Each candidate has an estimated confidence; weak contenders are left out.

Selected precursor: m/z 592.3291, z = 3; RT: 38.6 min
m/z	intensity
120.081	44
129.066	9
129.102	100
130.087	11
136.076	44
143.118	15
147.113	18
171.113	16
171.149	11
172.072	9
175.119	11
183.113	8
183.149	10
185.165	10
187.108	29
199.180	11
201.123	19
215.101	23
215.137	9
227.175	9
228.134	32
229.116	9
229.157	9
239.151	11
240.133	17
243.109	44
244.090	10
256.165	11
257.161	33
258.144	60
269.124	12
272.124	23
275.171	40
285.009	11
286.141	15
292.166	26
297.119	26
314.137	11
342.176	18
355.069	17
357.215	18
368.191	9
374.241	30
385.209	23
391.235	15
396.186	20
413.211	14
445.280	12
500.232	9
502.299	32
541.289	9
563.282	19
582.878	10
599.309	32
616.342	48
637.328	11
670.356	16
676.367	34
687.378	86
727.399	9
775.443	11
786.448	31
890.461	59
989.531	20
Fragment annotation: y1 (147.113), y2 (275.171), y3 (374.241), y4 (445.280), y5 (502.299), y6 (616.342), y7 (687.378), y8 (786.448), b2 (292.166), b3 (391.235), b5 (563.282), b6 (676.367), b7 (775.443), b8 (890.461), b9 (989.531), y1-H2O (129.102), y1-NH3 (130.087), y2-H2O (257.161), y2-NH3 (258.144), y3-NH3 (357.215), y7-NH3 (670.356), internal-GA (129.066), internal-VA-CO (143.118), internal-VA (171.113), internal-NG (172.072), internal-VD-CO (187.108), internal-DI-CO (201.123), internal-VD (215.101), internal-VQ (228.134), internal-DI (229.116), internal-ANG (243.109), internal-VGD (272.124), internal-GDI (286.141), internal-VANG (342.176), internal-VGDI (385.209), imm(Y) (136.076)
Possible identities:
1. YKVGDIVDVVANGAVQK | 99%
PTMs: none | Chemical formula: C79H131N21O25 | Explained intensity: 73% | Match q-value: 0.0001 | Precursor neutral mass: 1773.965 Da | Peptide ends: one end was not made by the enzyme

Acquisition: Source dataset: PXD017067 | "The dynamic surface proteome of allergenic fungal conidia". Sample details: organism: Alternaria alternata; material: resting conidia. The enzyme used for digestion was trypsin. Acquisition instrument: Q Exactive.